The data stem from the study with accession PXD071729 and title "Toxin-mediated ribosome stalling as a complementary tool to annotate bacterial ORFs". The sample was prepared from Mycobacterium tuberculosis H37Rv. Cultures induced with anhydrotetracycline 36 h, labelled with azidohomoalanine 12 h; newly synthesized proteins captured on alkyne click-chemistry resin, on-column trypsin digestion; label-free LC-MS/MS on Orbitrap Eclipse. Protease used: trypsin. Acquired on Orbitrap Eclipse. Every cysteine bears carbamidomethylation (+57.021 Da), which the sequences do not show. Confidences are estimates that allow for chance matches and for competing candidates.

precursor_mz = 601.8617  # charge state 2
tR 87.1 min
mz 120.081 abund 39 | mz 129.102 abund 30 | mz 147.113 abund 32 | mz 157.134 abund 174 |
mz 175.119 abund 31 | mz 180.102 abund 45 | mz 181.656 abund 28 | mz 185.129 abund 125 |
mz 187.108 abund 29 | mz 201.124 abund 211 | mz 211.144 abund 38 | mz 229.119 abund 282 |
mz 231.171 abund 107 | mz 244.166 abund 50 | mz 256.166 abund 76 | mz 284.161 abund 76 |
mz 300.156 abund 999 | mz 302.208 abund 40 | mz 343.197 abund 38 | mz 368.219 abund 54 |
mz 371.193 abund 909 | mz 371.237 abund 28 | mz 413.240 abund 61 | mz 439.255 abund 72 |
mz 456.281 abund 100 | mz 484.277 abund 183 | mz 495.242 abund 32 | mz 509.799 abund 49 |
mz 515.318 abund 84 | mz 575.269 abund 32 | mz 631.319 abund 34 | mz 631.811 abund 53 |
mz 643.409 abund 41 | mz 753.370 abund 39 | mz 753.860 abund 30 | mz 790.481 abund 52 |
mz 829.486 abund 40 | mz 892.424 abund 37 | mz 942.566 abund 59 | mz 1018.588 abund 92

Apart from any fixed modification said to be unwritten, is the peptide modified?
No modification to report.

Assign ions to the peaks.
147.113 is y1 +K; 515.318 is y5; 643.409 is y6 +K; 790.481 is y7 +F; 1018.588 is y9 +DL; 509.799 is y9^2; 185.129 is b2 +AI; 300.156 is b3 +D; 413.240 is b4 +L; 129.102 is y1-18; 157.134 is a2; 120.081 is imm(F)

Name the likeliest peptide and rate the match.
AIDLFKPLASK
Assignment confidence: near certain, 99%

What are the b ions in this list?
b2, b3 and b4.

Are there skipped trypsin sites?
None.

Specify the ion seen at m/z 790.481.
The ion y7 accounts for m/z 790.481: the last 7 residues (FKPLASK), charge 1+.